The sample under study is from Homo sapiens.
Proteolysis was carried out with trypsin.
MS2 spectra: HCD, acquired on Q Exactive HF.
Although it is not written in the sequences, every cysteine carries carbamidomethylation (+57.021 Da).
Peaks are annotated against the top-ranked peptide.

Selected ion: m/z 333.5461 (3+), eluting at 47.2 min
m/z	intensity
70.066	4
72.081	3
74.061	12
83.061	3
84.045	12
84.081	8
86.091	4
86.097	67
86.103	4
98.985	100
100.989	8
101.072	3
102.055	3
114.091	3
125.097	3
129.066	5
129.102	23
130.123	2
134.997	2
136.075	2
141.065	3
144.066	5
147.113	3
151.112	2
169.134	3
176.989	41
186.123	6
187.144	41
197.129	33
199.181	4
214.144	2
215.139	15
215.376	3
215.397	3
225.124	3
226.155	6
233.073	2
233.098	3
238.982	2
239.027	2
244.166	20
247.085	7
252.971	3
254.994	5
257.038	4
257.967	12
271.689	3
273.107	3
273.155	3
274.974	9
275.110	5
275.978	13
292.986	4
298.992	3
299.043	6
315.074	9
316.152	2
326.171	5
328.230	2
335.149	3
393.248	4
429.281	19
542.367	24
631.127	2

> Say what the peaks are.
70.07 [imm(P)] | 74.06 [y1^2] | 84.05 [imm(E-H2O)] | 84.08 [imm(K-NH3)] | 86.10 [imm(L/I)] | 102.06 [a1] | 129.10 [y1-H2O] | 147.11 [y1] | 215.14 [a2] | 225.12 [b2-H2O] | 226.16 [y2-H2O] | 244.17 [y2] | 271.69 [y5^2] | 326.17 [b3-H2O] | 328.23 [y6^2] | 429.28 [y4] | 542.37 [y5]

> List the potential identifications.
ELTLLGKPK
Probability: 0.99

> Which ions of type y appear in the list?
y1, y2, y4, y5 and y6.